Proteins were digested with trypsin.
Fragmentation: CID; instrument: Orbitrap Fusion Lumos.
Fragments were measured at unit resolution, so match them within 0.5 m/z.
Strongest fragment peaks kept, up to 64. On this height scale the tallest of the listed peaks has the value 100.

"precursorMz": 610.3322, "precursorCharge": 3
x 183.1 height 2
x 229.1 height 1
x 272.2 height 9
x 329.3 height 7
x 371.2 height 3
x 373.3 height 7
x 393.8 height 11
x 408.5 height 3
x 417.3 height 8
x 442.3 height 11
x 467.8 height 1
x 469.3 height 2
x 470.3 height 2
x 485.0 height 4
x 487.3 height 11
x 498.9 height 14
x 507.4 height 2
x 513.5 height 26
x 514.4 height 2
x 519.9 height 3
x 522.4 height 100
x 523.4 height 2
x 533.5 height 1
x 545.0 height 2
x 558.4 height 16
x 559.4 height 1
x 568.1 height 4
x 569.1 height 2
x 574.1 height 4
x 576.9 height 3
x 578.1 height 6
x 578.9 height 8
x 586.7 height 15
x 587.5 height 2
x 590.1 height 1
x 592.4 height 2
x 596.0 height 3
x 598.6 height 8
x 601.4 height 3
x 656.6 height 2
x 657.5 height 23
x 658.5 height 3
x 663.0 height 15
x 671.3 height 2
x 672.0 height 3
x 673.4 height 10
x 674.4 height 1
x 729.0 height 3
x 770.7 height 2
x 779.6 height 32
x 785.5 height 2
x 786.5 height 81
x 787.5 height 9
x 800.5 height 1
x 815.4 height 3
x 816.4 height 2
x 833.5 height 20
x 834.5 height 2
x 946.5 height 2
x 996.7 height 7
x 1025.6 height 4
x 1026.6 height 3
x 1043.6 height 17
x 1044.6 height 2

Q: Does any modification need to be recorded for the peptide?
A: Yes, the following: a TMT 6/10/11-plex tag on the N-terminus and carbamidomethylation on C9.

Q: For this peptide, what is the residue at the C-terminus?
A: R = arginine.

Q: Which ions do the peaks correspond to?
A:
mz,ion
272.2,y2
373.3,y3
393.8,b6++
417.3,y7++
442.3,b7++
487.3,y4
498.9,b8++
513.5,y9-H2O++
522.4,y9++
558.4,b4
559.4,b4 iso1
578.9,b9++
586.7,y10++
657.5,b5
658.5,b5 iso1
663.0,b11-H2O++ or y12-H2O++
673.4,y6
674.4,y6 iso1
729.0,b12++
779.6,b13++
786.5,b6
787.5,b6 iso1
815.4,y7-H2O
816.4,y7-H2O iso1
833.5,y7
834.5,y7 iso1
946.5,y8
996.7,b8
1025.6,y9-H2O
1043.6,y9
1044.6,y9 iso1

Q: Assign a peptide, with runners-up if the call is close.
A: (+229.16)-SLGAVEPIC(+57.02)SVNTPR (confident)

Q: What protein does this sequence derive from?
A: Tyrosine-protein phosphatase non-receptor type 7 (PTPN7, P35236), residues 54 to 68.

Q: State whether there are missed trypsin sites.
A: It has none.

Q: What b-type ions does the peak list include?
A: b4, b5, b6, b7, b8, b9, b12 and b13.